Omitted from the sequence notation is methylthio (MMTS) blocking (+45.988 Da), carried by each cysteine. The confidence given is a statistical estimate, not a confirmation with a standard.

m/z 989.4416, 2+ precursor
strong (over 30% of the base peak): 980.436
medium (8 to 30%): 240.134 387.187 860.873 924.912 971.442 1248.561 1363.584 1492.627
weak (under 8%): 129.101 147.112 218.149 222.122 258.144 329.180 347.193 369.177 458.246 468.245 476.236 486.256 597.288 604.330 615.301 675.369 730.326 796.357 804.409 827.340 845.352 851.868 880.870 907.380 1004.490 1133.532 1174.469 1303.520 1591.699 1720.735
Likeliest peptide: EKEVEDDEAEEAKEEAK
ID confidence: firm
Close rivals: none close
Molecular formula: C80H128N20O38
Monoisotopic mass: 1976.8698 Da
Precursor error: -0.6 ppm
Bonds covered: 15 of 16
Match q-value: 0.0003
Residues whose order the peaks leave open: A9-E10
Annotation: 147.11 (y1) | 218.15 (y2) | 347.19 (y3) | 476.24 (y4) | 604.33 (y5) | 675.37 (y6) | 804.41 (y7) | 1004.49 (y9) | 1133.53 (y10) | 1248.56 (y11) | 1363.58 (y12) | 1492.63 (y13) | 1591.70 (y14) | 796.36 (y14++) | 1720.74 (y15) | 860.87 (y15++) | 924.91 (y16++) | 258.14 (b2) | 387.19 (b3) | 486.26 (b4) | 615.30 (b5) | 730.33 (b6) | 845.35 (b7) | 1174.47 (b10) | 1303.52 (b11) | 880.87 (b15++) | 129.10 (y1-H2O) | 329.18 (y3-H2O) | 851.87 (y15-H2O++) | 240.13 (b2-H2O) | 369.18 (b3-H2O) | 468.25 (b4-H2O) | 597.29 (b5-H2O) | 827.34 (b7-H2O) | 907.38 (b16-H2O++) | 980.44 (parent-H2O++)

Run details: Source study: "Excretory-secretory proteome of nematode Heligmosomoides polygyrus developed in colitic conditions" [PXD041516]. Sample origin: Heligmosomoides polygyrus bakeri. Cleaved with trypsin. Run on LTQ Orbitrap Elite.